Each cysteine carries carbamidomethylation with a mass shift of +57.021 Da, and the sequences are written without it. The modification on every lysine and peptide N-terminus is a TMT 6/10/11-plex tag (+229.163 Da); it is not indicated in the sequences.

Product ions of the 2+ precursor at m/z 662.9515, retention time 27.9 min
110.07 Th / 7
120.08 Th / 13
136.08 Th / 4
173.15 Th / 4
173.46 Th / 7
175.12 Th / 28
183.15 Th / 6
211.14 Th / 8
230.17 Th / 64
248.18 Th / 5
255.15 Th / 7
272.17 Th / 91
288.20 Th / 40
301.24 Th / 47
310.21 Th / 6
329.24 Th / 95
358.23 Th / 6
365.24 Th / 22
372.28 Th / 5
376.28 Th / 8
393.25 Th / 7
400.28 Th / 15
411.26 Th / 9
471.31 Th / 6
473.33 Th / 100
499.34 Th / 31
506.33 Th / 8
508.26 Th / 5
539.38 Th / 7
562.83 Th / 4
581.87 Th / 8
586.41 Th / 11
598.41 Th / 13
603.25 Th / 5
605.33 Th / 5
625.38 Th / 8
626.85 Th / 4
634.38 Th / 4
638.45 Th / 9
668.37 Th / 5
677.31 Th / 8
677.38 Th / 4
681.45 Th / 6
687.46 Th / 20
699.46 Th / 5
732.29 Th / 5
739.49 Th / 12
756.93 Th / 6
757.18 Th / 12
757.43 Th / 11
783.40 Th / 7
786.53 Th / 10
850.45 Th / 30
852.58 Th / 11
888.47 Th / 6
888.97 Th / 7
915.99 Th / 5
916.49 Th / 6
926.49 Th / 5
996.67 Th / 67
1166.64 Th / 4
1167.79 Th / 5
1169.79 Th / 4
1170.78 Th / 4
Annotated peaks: {"230.17": "cleaved tag", "301.24": "a1+", "310.21": "PLV internal", "329.24": "b1+", "376.28": "y1+", "411.26": "PLVT internal", "473.33": "y2+", "539.38": "b3+", "586.41": "y3+", "638.45": "b4+", "687.46": "y4+", "739.49": "b5+", "786.53": "y5+", "852.58": "b6+", "996.67": "y7+"}
Leading candidate: VPLVTIPK (confidence 0.99)
Formula: C58[13C]8H115N11[15N]2O14
Monoisotopic mass: 1323.8896 Da
Error: -0.8 ppm
From protein: Cilia- and flagella-associated protein 70 (CFAP70, Q5T0N1)
Taxon: Homo sapiens
Observed mass: 1323.888 Da
Stretches of unproven order: P2-L3

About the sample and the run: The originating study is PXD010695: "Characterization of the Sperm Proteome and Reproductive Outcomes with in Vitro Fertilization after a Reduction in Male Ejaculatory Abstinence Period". The sample is from Homo sapiens. Sample details: material: sperm from semen; clinical group: normal. The proteins had been digested by trypsin. MS2 spectra: HCD, acquired on Orbitrap Fusion.